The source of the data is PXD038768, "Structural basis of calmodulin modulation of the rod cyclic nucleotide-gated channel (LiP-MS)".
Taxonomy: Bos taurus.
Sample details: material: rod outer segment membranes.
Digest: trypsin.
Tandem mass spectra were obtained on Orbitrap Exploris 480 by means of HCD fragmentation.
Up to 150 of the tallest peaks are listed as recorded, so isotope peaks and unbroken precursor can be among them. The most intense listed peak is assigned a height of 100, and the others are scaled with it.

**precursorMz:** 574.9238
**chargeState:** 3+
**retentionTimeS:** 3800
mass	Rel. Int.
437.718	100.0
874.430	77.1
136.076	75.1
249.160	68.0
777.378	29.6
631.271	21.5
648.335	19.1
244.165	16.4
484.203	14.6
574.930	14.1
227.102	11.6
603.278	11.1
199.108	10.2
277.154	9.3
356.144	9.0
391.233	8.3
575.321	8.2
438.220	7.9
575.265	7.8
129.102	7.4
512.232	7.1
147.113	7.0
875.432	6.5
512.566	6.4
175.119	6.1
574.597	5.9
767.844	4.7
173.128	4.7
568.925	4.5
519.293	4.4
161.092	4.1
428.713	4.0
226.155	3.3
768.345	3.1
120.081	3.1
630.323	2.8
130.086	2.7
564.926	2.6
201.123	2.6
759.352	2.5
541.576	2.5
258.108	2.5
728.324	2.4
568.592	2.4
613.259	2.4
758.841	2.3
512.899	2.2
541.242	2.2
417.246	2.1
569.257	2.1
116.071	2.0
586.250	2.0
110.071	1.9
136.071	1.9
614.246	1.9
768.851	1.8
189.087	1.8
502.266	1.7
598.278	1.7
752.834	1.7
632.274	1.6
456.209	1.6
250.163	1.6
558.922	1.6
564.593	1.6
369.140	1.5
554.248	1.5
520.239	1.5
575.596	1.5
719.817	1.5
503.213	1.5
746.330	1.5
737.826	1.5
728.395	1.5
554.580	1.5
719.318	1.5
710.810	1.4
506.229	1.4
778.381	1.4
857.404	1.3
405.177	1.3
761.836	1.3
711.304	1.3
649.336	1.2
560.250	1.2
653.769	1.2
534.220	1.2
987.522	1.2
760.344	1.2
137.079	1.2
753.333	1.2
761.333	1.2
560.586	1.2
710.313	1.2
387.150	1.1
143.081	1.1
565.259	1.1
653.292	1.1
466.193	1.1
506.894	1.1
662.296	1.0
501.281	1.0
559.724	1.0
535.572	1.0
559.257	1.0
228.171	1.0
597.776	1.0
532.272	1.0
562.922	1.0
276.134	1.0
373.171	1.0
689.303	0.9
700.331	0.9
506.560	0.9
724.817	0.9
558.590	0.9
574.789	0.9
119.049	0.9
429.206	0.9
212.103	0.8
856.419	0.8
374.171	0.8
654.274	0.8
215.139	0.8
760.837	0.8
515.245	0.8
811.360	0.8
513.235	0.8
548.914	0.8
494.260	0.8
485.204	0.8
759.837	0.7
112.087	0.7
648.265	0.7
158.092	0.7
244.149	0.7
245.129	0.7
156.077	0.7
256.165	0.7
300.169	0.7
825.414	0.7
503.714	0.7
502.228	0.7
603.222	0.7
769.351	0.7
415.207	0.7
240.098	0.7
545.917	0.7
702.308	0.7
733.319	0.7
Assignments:
112.087  imm R-NH3
158.092  y1-NH3
161.092  a2
175.119  y1
189.087  b2
417.246  y3
512.232  y14³⁺
512.566  y14³⁺ 13C
512.899  y14³⁺ 13C2
513.235  y14³⁺ 13C3
515.245  y4-NH3
532.272  y4
541.242  y15³⁺
541.576  y15³⁺ 13C
568.925  precursor-H2O³⁺
569.257  precursor-H2O³⁺ 13C
574.930  precursor³⁺
575.265  precursor³⁺ 13C
575.596  precursor³⁺ 13C2
653.292  y12-H2O²⁺
662.296  y12²⁺
710.313  y13-H2O²⁺
710.810  y13-NH3²⁺
719.318  y13²⁺
719.817  y13²⁺ 13C
728.395  y6
758.841  y14-H2O²⁺
767.844  y14²⁺
768.345  y14²⁺ 13C
768.851  y14²⁺ 13C2
769.351  y14²⁺ 13C3
811.360  y15²⁺
825.414  y7-NH3
Proposed sequence: TSPNEGLSGNPVDIER with a calcium ion in place of two protons (+37.947 Da) (unlocalised), 35%